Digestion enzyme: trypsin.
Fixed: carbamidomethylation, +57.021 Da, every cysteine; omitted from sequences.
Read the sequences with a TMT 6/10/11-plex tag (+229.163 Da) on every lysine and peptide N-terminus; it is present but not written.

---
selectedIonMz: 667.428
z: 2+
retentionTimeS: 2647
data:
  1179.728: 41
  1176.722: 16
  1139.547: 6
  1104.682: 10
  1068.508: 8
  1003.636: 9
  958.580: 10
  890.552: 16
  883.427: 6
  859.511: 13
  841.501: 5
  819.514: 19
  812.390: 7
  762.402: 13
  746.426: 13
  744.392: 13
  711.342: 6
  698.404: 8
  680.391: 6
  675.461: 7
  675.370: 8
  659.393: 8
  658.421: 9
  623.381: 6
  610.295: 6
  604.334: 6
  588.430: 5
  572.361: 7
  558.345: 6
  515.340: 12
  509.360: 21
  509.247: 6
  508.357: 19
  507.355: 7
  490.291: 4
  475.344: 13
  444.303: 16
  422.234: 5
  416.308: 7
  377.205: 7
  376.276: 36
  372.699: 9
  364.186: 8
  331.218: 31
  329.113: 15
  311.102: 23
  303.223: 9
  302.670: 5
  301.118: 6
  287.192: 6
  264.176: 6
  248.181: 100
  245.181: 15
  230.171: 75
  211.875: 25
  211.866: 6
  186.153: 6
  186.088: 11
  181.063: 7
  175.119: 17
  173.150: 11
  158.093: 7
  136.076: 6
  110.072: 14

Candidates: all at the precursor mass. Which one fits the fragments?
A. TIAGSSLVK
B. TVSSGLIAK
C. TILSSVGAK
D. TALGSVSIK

A. Series b and y, matched ions: 15 for A, 4 for B, 6 for C and 9 for D.

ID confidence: 99%
Marked peaks:
| m/z | ion |
|---|---|
| 376.28 | y1 |
| 475.34 | y2 |
| 588.43 | y3 |
| 675.46 | y4 |
| 819.51 | y6 |
| 890.55 | y7 |
| 1003.64 | y8 |
| 331.22 | b1 |
| 444.30 | b2 |
| 515.34 | b3 |
| 572.36 | b4 |
| 659.39 | b5 |
| 746.43 | b6 |
| 859.51 | b7 |
| 958.58 | b8 |
| 841.50 | b7-H2O |
| 303.22 | a1 |
| 416.31 | a2 |
| 658.42 | p-H2O++ |
| 230.17 | whole tag |